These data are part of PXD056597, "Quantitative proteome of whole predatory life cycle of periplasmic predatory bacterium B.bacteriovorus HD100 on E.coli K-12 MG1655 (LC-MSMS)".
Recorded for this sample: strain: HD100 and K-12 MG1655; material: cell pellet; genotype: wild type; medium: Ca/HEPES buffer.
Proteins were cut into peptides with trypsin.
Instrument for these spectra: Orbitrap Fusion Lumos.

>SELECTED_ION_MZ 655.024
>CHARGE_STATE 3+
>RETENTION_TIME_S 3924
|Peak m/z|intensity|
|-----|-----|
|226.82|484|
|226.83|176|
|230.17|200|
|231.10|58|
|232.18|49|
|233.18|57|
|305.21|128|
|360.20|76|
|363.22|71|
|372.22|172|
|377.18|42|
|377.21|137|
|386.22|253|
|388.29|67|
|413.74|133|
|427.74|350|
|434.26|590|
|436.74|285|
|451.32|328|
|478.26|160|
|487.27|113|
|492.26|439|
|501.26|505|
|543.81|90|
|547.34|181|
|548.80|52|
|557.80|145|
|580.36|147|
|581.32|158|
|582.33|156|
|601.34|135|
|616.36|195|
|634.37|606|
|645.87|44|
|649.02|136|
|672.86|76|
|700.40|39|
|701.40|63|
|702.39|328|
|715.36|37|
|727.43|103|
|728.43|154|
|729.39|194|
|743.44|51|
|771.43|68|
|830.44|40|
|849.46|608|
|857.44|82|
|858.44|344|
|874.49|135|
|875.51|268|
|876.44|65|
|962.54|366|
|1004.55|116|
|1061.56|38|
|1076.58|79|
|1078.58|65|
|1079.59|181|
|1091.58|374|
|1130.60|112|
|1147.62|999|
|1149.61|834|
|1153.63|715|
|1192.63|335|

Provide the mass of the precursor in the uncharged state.
1962.050 Da, found by subtracting 1.00728 from the m/z and multiplying the difference by 3.

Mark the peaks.
y7 849.46, b3 634.37, b1 434.26, b6^2+ 501.26, b6-18^2+ 492.26, y9 1091.58, y8 962.54, b5-18^2+ 427.74, y10 1192.63, y6 702.39, b5^2+ 436.74, b4^2+ 386.22, b3-18 616.36, b2 547.34, b7^2+ 557.80, b4-18^2+ 377.21, precursor-18^3+ 649.02, y5 601.34, tag ion 305.21, b9-18^2+ 672.86, y3 360.20, b4 771.43, int TE 231.10, b7-18^2+ 548.80, a4 743.44

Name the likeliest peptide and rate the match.
(tmtpro)-ELSHTEIFTQIANR
Reliability: near certain, 99%

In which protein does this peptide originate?
Predicted hydrolase of the HAD superfamily (Bd3427, Q6MHV7), residues 56 to 69.

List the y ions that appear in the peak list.
y3, y5, y6, y7, y8, y9 and y10.